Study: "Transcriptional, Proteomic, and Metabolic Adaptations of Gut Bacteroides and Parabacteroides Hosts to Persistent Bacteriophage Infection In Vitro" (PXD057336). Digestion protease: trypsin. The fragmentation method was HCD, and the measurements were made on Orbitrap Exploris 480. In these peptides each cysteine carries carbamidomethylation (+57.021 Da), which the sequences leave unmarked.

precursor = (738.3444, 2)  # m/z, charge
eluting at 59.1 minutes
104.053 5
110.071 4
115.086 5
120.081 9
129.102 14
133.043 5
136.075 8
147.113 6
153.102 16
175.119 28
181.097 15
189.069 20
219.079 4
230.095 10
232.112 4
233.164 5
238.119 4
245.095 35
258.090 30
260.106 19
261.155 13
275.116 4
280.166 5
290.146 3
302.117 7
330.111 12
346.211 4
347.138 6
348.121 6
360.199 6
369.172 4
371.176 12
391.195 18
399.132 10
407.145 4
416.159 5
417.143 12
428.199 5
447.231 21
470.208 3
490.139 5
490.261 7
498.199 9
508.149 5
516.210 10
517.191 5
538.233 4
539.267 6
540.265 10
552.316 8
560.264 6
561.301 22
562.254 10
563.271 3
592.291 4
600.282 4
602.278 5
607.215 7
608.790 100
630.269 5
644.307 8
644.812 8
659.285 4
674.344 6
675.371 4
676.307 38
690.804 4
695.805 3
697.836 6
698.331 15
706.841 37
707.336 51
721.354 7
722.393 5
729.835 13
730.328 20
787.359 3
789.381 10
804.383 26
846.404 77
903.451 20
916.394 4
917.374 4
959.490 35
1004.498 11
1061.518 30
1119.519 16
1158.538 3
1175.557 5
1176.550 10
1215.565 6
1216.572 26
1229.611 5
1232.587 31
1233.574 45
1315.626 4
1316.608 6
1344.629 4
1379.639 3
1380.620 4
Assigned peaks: 175.119 (y1); 360.199 (y4); 447.231 (y5); 562.254 (y6); 789.381 (y8); 846.404 (y9); 959.490 (y10); 1119.519 (y11); 560.264 (y11^2+); 1216.572 (y12); 608.790 (y12^2+); 644.307 (y13^2+); 1344.629 (y14); 189.069 (b2); 260.106 (b3); 517.191 (b5); 630.269 (b6); 600.282 (y12-NH3^2+); 232.112 (a3); 602.278 (a6); 371.176 (int. PCI); 428.199 (int. PCIG); 104.053 (immonium M); 133.043 (immonium C(cam)); 644.812 (y13^2+ 13C)
ID: MGAPCIGINDSGGAR - 0.90
Mods: only the fixed ones
Formula: C58H98N20O21S2
Explained intensity: 35%
Bond coverage: 11 of 14
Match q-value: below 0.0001
Residues the ladder does not order: I8-N9, G12-A14